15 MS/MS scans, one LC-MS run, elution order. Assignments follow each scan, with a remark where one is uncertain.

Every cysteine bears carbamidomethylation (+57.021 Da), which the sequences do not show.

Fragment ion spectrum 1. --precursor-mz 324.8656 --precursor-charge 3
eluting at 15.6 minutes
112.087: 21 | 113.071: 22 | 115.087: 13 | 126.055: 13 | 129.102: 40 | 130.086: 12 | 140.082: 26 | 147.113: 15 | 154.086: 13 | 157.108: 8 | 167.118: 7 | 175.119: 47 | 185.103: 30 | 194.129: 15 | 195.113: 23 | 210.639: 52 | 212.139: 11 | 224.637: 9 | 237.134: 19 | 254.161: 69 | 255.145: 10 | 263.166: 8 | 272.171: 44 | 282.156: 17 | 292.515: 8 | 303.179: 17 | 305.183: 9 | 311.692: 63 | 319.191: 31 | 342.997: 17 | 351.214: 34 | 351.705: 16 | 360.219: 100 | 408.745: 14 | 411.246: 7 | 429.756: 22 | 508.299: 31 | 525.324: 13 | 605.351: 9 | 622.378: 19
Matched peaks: -
Leading candidate: no confident match
Measured neutral mass: 971.575 Da

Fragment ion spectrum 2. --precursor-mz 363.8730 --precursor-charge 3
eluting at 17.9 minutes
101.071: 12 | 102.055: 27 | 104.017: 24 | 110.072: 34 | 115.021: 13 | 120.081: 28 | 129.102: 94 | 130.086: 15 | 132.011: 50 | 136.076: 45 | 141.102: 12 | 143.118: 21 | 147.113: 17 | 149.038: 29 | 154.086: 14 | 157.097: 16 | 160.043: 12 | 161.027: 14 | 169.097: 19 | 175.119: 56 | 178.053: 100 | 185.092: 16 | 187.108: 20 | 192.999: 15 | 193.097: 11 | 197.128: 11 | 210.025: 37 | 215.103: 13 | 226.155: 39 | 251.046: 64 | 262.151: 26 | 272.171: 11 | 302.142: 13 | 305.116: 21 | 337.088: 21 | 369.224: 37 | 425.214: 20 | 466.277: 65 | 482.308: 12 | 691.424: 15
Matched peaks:
175.119 y1
187.108 a2
215.103 b2
272.171 y2
369.224 y3
466.277 y4
691.424 y6
Leading candidate: VDPSPKPPPR
Est. probability: 0.99
Close rivals: none found
Cleavages seen: 6 of 9 | Measured neutral mass: 1088.597 Da

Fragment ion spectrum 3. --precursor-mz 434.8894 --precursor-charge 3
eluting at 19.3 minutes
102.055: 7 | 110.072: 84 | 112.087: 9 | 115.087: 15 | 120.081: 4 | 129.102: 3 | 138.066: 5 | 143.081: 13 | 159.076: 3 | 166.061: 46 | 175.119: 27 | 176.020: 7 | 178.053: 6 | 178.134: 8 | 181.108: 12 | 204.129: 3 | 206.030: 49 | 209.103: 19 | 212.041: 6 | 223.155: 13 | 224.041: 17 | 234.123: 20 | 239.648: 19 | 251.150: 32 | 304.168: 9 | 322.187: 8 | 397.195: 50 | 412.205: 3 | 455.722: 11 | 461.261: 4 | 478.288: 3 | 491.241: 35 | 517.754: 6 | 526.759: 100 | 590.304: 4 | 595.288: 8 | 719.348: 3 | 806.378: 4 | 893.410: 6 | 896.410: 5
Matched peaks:
102.055 imm(E)
110.072 imm(H)
112.087 imm(R-17)
115.087 internal AA-28
120.081 imm(F)
143.081 internal AA
159.076 internal AS
175.119 y1
181.108 internal HA-28
209.103 internal HA
223.155 a2
239.648 y3(2+)
251.150 b2
304.168 y4(2+)
322.187 b3
397.195 y10(3+)
412.205 y6(2+)
455.722 y7(2+)
461.261 y3-17
478.288 y3
491.241 y8(2+)
517.754 y9-18(2+)
526.759 y9(2+)
590.304 y4-17
595.288 y10(2+)
719.348 y5-17
806.378 y6-17
893.410 y7-17
Leading candidate: IHAASSEEFRR
Est. probability: 0.99
Close rivals: none found
Cleavages seen: 8 of 10 | Measured neutral mass: 1301.646 Da

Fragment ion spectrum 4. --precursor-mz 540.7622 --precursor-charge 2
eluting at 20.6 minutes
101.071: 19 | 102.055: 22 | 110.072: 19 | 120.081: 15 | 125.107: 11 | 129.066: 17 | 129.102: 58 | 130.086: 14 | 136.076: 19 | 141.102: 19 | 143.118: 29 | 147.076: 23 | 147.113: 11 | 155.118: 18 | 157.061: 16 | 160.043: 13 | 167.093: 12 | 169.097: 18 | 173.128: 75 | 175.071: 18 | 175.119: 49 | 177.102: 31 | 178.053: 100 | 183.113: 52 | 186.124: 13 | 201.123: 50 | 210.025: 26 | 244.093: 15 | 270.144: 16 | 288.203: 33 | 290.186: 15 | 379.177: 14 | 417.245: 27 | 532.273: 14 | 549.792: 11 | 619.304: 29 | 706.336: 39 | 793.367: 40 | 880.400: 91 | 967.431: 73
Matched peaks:
102.055 imm(E)
147.076 internal SS-28
157.061 internal SS-18
173.128 a2
175.071 internal SS
175.119 y1
183.113 b2-18
201.123 b2
270.144 b3-18
288.203 y2
417.245 y3
532.273 y4
619.304 y5
706.336 y6
793.367 y7
880.400 y8
967.431 y9
Leading candidate: LSSSSSDELR
Est. probability: 0.99
Close rivals: none found
Cleavages seen: 9 of 9 | Measured neutral mass: 1079.510 Da

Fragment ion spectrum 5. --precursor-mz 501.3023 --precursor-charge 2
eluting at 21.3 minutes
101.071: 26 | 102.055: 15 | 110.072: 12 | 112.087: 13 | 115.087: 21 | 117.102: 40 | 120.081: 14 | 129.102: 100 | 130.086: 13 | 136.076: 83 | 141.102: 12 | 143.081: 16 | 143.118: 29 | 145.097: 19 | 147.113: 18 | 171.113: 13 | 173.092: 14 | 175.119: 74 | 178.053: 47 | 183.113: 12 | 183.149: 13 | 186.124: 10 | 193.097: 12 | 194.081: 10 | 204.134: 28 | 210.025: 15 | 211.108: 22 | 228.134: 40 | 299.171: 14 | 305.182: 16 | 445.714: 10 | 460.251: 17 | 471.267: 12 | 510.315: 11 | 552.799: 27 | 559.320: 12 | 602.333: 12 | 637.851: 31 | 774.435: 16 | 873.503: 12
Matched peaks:
101.071 imm(Q)
102.055 imm(E)
129.102 y1-18
130.086 y1-17
147.113 y1
186.124 y2-18
204.134 y2
305.182 y3
774.435 y7
873.503 y8
Leading candidate: KVEVQITGK
Est. probability: 0.90
Close rivals: none found
Cleavages seen: 5 of 8 | Measured neutral mass: 1000.590 Da

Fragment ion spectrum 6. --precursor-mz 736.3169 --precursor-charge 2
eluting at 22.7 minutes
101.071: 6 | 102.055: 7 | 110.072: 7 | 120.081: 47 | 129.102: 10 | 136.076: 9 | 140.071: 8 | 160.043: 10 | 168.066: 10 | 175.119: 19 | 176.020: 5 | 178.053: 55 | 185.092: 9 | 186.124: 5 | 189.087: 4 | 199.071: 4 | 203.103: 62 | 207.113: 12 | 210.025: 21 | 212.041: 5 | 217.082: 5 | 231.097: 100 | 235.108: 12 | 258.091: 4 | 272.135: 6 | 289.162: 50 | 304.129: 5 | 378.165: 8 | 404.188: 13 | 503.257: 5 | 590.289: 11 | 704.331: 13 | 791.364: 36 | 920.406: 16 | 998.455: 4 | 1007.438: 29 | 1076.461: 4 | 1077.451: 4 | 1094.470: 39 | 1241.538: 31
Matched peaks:
102.055 imm(E)
120.081 imm(F)
175.119 y1
189.087 internal SE-28
199.071 internal SE-18
203.103 a2
207.113 internal FS-28
217.082 internal SE
231.097 b2
235.108 internal FS
272.135 y2-17
289.162 y2
378.165 b3
404.188 y3
503.257 y4
590.289 y5
704.331 y6
791.364 y7
920.406 y8
1007.438 y9
1076.461 y10-18
1077.451 y10-17
1094.470 y10
1241.538 y11
Leading candidate: TEFSSESNSVDNR
Est. probability: 0.99
Close rivals: none found
Cleavages seen: 11 of 12 | Measured neutral mass: 1470.619 Da

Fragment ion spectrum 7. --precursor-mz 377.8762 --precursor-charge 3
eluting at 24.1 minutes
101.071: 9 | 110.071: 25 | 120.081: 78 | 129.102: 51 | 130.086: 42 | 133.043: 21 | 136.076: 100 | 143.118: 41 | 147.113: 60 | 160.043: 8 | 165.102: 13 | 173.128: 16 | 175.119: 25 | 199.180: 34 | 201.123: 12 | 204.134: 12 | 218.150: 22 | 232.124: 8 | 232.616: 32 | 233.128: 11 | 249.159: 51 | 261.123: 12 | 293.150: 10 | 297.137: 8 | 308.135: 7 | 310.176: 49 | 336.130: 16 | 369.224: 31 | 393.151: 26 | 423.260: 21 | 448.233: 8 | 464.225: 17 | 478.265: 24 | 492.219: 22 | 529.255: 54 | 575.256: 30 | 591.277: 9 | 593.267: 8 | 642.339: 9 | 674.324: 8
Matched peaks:
101.071 a1
110.071 imm(H)
129.102 y1-18
130.086 y1-17
136.076 imm(Y)
147.113 y1
293.150 y2-17
297.137 b6-17(2+)
310.176 y2
336.130 b3-17
393.151 b4-17
423.260 y3
492.219 b5-17
593.267 b6-17
Leading candidate: QSHGVTVLYK
Est. probability: 0.90
Close rivals: none found
Cleavages seen: 3 of 9 | Measured neutral mass: 1130.607 Da

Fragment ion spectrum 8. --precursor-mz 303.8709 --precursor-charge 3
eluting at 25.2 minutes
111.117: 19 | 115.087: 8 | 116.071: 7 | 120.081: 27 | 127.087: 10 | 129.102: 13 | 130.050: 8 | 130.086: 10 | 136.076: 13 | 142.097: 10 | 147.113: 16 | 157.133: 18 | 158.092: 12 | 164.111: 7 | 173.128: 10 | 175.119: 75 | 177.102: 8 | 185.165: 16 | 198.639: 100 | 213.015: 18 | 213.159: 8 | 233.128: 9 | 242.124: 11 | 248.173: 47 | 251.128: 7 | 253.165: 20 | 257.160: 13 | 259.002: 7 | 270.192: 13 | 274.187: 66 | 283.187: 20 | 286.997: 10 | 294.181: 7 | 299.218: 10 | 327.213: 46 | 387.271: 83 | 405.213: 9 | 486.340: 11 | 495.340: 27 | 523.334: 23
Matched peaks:
127.087 b2-17(2+)
158.092 y1-17
164.111 b3(2+)
175.119 y1
185.165 internal VL-28
213.159 internal VL
253.165 b2-17
257.160 y2-17
270.192 b2
274.187 y2
299.218 a3
327.213 b3
387.271 y3
486.340 y4
495.340 a5
523.334 b5
Leading candidate: LRGPVLVR
Est. probability: 0.99
Close rivals: none found
Cleavages seen: 6 of 7 | Measured neutral mass: 908.591 Da

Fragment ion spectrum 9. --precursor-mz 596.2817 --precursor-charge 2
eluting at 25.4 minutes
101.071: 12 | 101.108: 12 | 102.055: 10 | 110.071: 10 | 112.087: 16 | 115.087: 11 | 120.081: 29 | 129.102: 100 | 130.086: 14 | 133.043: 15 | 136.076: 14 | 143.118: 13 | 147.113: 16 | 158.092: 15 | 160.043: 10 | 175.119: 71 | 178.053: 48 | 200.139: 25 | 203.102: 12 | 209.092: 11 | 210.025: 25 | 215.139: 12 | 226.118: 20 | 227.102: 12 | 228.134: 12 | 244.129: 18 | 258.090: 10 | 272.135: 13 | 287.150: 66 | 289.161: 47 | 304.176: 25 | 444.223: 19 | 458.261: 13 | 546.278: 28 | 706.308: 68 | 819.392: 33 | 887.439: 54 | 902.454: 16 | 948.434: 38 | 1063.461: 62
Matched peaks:
101.108 a1
102.055 imm(E)
112.087 imm(R-17)
133.043 imm(C(cam))
158.092 y1-17
175.119 y1
226.118 b2-18
227.102 b2-17
244.129 b2
546.278 y5
706.308 y6
819.392 y7
948.434 y8
1063.461 y9
Leading candidate: KDEICGAGWR
Est. probability: 0.99
Close rivals: none found
Cleavages seen: 6 of 9 | Measured neutral mass: 1190.549 Da

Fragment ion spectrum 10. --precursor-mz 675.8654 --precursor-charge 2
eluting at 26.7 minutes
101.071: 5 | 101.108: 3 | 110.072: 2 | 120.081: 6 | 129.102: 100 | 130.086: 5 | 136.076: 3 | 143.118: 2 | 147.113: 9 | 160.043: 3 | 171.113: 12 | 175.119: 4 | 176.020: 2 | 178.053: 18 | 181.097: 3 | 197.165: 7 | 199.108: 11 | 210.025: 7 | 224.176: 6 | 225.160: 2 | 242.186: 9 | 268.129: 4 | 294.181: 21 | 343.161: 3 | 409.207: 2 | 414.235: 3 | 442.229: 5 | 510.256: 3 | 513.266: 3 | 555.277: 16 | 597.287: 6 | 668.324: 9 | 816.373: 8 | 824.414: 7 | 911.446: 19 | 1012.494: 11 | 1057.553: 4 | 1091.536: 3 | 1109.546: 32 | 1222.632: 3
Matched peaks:
101.108 a1
120.081 imm(F)
129.102 y1-18
130.086 y1-17
143.118 internal VA-28
147.113 y1
171.113 internal VA
181.097 internal PT-18
199.108 internal PT
224.176 b2-18
225.160 b2-17
242.186 b2
294.181 y2
343.161 internal PTSG
409.207 y3
442.229 internal PTSGV
510.256 y4
513.266 internal PTSGVA
555.277 y11(2+)
597.287 y5
668.324 y6
824.414 y8
911.446 y9
1012.494 y10
1057.553 b11
1091.536 y11-18
1109.546 y11
1222.632 y12
Leading candidate: KLPTSGVASTDFK
Est. probability: 0.99
Close rivals: none found
Cleavages seen: 11 of 12 | Measured neutral mass: 1349.716 Da

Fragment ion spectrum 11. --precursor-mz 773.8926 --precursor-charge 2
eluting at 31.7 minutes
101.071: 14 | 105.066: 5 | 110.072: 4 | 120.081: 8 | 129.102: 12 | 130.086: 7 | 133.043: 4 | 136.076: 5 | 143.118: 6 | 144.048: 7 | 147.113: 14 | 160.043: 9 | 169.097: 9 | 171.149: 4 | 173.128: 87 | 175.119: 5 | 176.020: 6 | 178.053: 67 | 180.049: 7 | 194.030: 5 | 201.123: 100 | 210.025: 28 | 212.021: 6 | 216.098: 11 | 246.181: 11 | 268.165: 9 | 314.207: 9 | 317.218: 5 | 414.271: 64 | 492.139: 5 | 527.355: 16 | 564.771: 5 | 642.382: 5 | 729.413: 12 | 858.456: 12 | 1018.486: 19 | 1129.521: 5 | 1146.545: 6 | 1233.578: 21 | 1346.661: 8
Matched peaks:
101.071 imm(Q)
129.102 y1-18
130.086 y1-17
133.043 imm(C(cam))
147.113 y1
169.097 internal PA
173.128 a2
201.123 b2
216.098 internal SQ
246.181 y2
268.165 internal PAV
314.207 b3
317.218 y3
414.271 y4
492.139 internal CESD
527.355 y5
564.771 y10-18(2+)
642.382 y6
729.413 y7
858.456 y8
1018.486 y9
1129.521 y10-17
1146.545 y10
1233.578 y11
1346.661 y12
Leading candidate: TVISQCESDLPAVK
Est. probability: 0.99
Close rivals: none found
Cleavages seen: 12 of 13 | Measured neutral mass: 1545.771 Da

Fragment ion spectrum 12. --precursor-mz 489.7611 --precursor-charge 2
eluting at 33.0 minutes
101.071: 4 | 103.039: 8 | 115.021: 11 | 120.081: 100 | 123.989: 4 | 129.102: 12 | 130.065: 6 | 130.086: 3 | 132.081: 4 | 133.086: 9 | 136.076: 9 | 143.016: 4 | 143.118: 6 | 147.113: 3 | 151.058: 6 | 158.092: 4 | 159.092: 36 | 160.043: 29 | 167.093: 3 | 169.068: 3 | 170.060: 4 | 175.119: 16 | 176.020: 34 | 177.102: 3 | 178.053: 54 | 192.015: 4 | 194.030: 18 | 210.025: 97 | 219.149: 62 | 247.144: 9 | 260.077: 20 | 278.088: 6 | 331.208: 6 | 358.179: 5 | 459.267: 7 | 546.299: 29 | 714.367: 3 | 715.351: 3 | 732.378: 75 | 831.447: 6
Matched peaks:
101.071 imm(Q)
120.081 imm(F)
158.092 y1-17
159.092 imm(W)
175.119 y1
219.149 a2
247.144 b2
331.208 y3
358.179 y6-17(2+)
459.267 y4
546.299 y5
714.367 y6-18
715.351 y6-17
732.378 y6
831.447 y7
Leading candidate: FVWSQGVR
Est. probability: 0.99
Close rivals: none found
Cleavages seen: 6 of 7 | Measured neutral mass: 977.508 Da

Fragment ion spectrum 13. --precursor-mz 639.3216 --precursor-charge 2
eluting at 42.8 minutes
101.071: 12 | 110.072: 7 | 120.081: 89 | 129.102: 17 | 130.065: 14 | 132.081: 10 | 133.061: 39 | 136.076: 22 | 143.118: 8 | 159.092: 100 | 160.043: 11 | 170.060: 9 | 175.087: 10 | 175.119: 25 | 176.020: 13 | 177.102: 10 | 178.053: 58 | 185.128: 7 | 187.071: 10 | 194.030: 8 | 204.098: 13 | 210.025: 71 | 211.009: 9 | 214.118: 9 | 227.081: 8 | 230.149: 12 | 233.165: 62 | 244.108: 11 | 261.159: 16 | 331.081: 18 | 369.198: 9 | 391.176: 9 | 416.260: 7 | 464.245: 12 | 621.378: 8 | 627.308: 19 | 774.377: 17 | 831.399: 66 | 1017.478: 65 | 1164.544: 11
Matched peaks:
120.081 imm(F)
136.076 imm(Y)
159.092 imm(W)
175.119 y1
233.165 a2
244.108 internal WG
261.159 b2
391.176 internal FWG
464.245 y4
627.308 y5
774.377 y6
831.399 y7
1017.478 y8
1164.544 y9
Leading candidate: IFWGFYSTTR
Est. probability: 0.99
Close rivals: none found
Cleavages seen: 7 of 9 | Measured neutral mass: 1276.629 Da

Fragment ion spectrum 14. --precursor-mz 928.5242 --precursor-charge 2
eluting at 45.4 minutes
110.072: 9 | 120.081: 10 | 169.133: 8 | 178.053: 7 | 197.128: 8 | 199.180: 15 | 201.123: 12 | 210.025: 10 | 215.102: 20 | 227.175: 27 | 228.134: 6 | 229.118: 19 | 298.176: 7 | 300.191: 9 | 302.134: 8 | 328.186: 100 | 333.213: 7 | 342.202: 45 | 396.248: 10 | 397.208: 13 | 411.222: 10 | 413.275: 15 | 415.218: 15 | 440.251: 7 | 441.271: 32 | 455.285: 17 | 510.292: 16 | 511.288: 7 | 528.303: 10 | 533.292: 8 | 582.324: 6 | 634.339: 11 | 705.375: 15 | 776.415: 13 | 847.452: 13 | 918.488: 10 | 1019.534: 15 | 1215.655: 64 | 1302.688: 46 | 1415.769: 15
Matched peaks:
169.133 internal PV-28
197.128 internal PV
199.180 internal LL-28
201.123 internal LS
215.102 b2
227.175 internal LL
229.118 internal DL
298.176 internal LSP
300.191 a3
302.134 internal TAE
328.186 b3
333.213 y3
342.202 internal DLL
413.275 a4
440.251 internal PVTAA
441.271 b4
455.285 internal DLLL
511.288 internal PVTAAA
533.292 y5
634.339 y6
705.375 y7
776.415 y8
847.452 y9
918.488 y10
1019.534 y11
1215.655 y13
1302.688 y14
1415.769 y15
Leading candidate: VDLLLSPVTAAAATAESVK
Est. probability: 0.99
Close rivals: none found
Cleavages seen: 13 of 18 | Measured neutral mass: 1855.034 Da

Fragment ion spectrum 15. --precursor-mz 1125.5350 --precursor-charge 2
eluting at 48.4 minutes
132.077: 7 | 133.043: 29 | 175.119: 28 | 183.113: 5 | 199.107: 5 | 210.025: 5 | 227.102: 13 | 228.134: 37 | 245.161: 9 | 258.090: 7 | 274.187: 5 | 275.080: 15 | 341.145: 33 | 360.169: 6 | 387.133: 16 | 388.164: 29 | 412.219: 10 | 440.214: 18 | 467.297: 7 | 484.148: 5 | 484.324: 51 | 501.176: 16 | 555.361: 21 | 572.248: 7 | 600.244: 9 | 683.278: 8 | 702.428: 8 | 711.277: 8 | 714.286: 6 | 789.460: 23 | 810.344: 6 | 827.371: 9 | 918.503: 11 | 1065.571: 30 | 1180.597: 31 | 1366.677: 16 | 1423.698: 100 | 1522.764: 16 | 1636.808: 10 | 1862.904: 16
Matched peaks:
133.043 imm(C(cam))
175.119 y1
199.107 internal PE-28
227.102 internal PE
228.134 b2
258.090 internal CP
274.187 y2
275.080 internal NC
341.145 internal PEN
360.169 a3
387.133 internal CPE
388.164 b3
440.214 internal PENV
467.297 y4-17
484.324 y4
501.176 internal NCPE
555.361 y5
702.428 y6
711.277 b6-17
789.460 y7
810.344 b7-17
827.371 b7
918.503 y8
1065.571 y9
1180.597 y10
1366.677 y11
1423.698 y12
1522.764 y13
1636.808 y14
1862.904 y16
Leading candidate: INCPENVGWDFESFAPLVR
Est. probability: 0.99
Close rivals: none found
Cleavages seen: 15 of 18 | Measured neutral mass: 2249.055 Da

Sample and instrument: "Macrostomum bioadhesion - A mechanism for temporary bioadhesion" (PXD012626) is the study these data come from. The sample analysed here came from Macrostomum lignano. Experimental condition: strain: DV1; material: adhesive footprints. Digestion enzyme: trypsin. Fragmentation was carried out by HCD, with Q Exactive as the instrument.